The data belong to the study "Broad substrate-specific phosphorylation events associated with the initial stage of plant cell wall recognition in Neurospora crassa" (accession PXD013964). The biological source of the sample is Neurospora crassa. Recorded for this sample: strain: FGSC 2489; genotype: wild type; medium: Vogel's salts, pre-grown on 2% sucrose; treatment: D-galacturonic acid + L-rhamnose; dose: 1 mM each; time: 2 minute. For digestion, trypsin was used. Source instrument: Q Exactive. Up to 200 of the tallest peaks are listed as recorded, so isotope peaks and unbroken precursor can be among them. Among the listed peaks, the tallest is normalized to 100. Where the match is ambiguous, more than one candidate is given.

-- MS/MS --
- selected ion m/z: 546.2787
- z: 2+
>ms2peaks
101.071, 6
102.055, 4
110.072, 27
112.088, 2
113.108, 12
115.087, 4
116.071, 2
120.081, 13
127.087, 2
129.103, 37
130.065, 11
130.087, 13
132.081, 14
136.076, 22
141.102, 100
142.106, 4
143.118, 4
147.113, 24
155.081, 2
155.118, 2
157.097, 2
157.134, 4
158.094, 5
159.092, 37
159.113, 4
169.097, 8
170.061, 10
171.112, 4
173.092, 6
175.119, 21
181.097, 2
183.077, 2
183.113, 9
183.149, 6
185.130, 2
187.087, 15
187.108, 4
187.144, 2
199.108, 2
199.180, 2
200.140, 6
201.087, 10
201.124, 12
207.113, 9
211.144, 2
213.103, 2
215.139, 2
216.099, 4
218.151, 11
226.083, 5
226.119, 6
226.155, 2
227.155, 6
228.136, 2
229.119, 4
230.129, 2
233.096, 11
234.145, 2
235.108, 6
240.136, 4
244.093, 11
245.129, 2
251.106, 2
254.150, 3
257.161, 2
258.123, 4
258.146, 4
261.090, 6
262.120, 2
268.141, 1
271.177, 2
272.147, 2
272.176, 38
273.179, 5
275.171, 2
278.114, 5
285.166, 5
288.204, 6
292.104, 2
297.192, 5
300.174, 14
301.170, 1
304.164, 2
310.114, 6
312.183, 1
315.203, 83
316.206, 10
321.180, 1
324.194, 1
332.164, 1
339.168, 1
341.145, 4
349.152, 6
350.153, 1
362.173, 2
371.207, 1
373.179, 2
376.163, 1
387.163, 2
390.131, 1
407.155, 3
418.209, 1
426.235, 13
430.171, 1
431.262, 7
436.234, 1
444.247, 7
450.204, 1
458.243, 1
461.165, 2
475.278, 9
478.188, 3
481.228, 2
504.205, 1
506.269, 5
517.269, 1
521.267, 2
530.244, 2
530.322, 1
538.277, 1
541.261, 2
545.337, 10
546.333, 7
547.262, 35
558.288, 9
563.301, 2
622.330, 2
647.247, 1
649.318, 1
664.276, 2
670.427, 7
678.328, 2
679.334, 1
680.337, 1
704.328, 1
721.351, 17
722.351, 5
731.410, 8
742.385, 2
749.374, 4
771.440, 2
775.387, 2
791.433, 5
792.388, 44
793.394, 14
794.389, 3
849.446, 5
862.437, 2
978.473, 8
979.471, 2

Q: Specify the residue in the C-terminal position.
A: K = lysine.

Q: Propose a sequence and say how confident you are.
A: IWAYNEPAK 0.99

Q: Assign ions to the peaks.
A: 147.113 is y_1; 218.151 is y_2; 315.203 is y_3; 444.247 is y_4; 558.288 is y_5; 721.351 is y_6; 792.388 is y_7; 978.473 is y_8; 300.174 is b_2; 371.207 is b_3; 129.103 is y_1-H2O; 130.087 is y_1-NH3; 200.140 is y_2-H2O; 201.124 is y_2-NH3; 297.192 is y_3-H2O; 426.235 is y_4-H2O; 541.261 is y_5-NH3; 704.328 is y_6-NH3; 481.228 is y_8-NH3++; 272.176 is a_2; 341.145 is internal-NEP; 349.152 is internal-AYN; 407.155 is internal-YNE; 102.055 is Imm-E; 136.076 is Imm-Y; 159.092 is Imm-W; 273.179 is a_2 M+1; 316.206 is y_3 M+1; 350.153 is internal-AYN M+1; 722.351 is y_6 M+1; 793.394 is y_7 M+1; 979.471 is y_8 M+1

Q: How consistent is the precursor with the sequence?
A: Calc. m/z 546.2796, error -1.7 ppm.

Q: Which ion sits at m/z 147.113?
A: At m/z 147.113 the ion is y_1, which denotes the last residue (K), charge 1+.

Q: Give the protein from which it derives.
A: DUF427 domain-containing protein (NCU01855, Q7SD13), residues 98 to 106.